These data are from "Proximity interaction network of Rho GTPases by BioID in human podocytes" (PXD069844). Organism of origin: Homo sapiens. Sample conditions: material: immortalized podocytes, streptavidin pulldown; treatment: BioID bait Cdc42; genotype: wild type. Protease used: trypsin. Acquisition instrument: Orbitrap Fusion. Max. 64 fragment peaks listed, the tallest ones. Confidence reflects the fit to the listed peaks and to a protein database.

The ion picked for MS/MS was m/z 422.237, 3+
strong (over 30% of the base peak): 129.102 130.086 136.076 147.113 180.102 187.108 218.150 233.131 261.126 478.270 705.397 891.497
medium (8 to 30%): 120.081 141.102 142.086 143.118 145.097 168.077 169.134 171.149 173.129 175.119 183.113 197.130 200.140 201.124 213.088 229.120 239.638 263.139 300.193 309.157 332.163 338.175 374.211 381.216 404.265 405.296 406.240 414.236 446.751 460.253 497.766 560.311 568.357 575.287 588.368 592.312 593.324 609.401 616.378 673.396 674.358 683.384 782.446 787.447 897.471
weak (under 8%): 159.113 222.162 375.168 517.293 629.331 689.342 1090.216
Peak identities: 147.113 y1 +K, 218.150 y2 +A, 381.216 y3 +Y, 478.270 y4 +P, 239.638 y4^2, 592.312 y5 +N, 705.397 y6 +L, 891.497 y7 +K(cm), 261.126 b2 +IM(ox), 374.211 b3 +L, 560.311 b4 +K(cm), 673.396 b5 +L, 787.447 b6 +N, 129.102 y1-18, 130.086 y1-17, 200.140 y2-18, 201.124 y2-17, 575.287 y5-17, 197.130 b2-64, 609.401 b5-64, 233.131 a2, 300.193 internal LK(cm), 332.163 internal PYA, 375.168 internal NPY, 414.236 internal K(cm)LN, 136.076 imm(Y)
Peptide call: IM(ox)LK(cm)LNPYAK
Probability correct: 0.75